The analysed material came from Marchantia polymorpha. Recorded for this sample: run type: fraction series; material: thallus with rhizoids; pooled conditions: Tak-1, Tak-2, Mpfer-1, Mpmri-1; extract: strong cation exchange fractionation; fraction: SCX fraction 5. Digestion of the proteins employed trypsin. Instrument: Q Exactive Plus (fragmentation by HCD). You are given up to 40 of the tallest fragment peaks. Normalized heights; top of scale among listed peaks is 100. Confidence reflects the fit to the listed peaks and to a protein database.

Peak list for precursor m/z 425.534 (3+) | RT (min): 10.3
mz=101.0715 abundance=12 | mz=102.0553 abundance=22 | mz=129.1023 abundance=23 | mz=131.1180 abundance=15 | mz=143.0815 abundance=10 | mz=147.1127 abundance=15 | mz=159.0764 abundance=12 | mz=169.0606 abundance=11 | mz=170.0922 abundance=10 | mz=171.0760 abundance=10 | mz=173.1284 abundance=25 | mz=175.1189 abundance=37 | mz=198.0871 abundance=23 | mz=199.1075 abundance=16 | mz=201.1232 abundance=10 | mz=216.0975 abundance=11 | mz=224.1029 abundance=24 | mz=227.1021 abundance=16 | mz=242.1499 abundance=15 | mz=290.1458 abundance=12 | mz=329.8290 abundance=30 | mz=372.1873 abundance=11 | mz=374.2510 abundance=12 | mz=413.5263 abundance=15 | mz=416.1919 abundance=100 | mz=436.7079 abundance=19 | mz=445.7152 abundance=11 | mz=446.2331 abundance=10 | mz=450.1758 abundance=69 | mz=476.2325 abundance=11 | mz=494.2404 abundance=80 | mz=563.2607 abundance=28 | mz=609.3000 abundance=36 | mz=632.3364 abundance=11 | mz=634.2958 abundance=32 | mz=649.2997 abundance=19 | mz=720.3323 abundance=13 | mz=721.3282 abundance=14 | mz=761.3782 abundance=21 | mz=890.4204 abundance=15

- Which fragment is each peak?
  147.11	y(1) +K
374.25	y(3) +AR
632.34	y(5) +EE
761.38	y(6) +E
890.42	y(7) +E
445.72	y(7)++
494.24	y(8)++ +P
329.83	y(8)+++
129.10	y(1)-H2O
372.19	y(6)-H2O++
436.71	y(7)-H2O++
169.06	b(2)-H2O
102.06	a(1)
159.08	a(2)

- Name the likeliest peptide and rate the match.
  1. EGTPEEEEARK | 0.99